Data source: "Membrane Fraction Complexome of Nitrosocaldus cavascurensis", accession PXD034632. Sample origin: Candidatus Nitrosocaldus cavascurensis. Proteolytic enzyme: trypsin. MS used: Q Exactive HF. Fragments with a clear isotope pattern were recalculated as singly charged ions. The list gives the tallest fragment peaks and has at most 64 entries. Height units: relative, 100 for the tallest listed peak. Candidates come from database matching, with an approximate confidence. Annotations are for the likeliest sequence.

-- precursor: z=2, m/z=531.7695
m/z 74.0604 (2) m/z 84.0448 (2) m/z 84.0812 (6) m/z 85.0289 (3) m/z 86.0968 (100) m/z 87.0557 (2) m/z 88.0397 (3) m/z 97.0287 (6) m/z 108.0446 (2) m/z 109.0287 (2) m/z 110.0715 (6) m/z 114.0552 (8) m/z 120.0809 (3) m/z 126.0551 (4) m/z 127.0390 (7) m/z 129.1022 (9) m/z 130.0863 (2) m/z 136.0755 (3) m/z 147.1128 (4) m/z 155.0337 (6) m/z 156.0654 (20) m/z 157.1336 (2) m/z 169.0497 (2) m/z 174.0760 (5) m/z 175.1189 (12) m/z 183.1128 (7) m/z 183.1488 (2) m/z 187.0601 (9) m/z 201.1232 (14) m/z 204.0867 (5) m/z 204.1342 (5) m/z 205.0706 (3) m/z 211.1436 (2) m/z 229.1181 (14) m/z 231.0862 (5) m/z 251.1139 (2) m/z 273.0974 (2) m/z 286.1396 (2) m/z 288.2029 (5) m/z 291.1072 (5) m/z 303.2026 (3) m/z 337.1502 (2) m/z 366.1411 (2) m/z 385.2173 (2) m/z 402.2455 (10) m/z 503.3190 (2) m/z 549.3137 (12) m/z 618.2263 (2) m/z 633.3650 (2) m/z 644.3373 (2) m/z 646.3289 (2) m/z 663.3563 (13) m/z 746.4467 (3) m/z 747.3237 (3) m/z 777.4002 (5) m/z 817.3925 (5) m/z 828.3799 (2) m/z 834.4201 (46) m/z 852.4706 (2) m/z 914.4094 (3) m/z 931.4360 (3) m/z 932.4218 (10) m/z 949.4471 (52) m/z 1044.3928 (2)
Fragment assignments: 175.12 [y1 +R] | 288.20 [y2 +L] | 402.25 [y3 +N] | 549.31 [y4 +F] | 663.36 [y5 +N] | 777.40 [y6 +N] | 834.42 [y7 +G] | 949.45 [y8 +D] | 229.12 [b2 +ID] | 286.14 [b3 +G] | 385.22 [y3-NH3] | 646.33 [y5-NH3] | 817.39 [y7-NH3] | 931.44 [y8-H2O] | 932.42 [y8-NH3] | 201.12 [a2] | 86.10 [immonium L/I] | 87.06 [immonium N] | 88.04 [immonium D] | 120.08 [immonium F]
Leading candidate: IDGNNFNLR
Probability correct: 0.99
Error: -0.9 ppm; Matched intensity: 64%; Bond coverage: 8 of 8; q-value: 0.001; Neutral mass: 1061.524 Da; Specificity: one end was not made by the enzyme; Stretches of unproven order: none